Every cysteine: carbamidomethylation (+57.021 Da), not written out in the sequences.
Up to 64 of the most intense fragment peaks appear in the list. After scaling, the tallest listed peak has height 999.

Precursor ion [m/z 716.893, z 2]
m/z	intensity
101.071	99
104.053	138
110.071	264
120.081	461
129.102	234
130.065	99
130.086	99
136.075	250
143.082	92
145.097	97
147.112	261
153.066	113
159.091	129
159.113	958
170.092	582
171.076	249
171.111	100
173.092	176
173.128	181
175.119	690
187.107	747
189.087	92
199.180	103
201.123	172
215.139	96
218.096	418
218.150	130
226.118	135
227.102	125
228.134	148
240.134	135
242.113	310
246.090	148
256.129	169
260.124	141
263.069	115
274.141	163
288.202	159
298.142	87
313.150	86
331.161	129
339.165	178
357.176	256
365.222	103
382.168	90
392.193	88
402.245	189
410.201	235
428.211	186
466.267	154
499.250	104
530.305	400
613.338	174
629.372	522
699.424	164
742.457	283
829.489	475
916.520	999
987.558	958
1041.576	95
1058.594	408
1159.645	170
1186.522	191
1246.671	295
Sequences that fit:
  SVSTAASSLVQNLR, confident
Chemical formula: C59H105N19O22
Theoretical neutral mass: 1431.7682 Da
Backbone bonds with an ion: 12 of 13
Precursor neutral mass: 1431.771 Da
Ion assignments:
mz,ion
175.119,y1
288.202,y2
402.245,y3
530.305,y4
629.372,y5
742.457,y6
829.489,y7
916.520,y8
987.558,y9
1058.594,y10
1159.645,y11
1246.671,y12
187.107,b2
274.141,b3
1041.576,y10-17
256.129,b3-18
357.176,b4-18
428.211,b5-18
499.250,b6-18
159.113,a2
143.082,int(AA)
145.097,int(TA-28)
171.076,int(ST-18)
173.092,int(TA)
173.128,int(SL-28)
189.087,int(ST)
201.123,int(SL)
228.134,int(VQ)
242.113,int(STA-18)
260.124,int(STA)
331.161,int(STAA)
101.071,Q immonium

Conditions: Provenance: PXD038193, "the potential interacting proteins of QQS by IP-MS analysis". Source organism: Arabidopsis thaliana. Conditions of this sample: material: anthers; time: flower stage 12-15; genotype: QQS overexpression (35S:QQS-Flag); extract: anti-FLAG immunoprecipitation. Protein digestion was performed with trypsin. Acquisition: HCD on LTQ.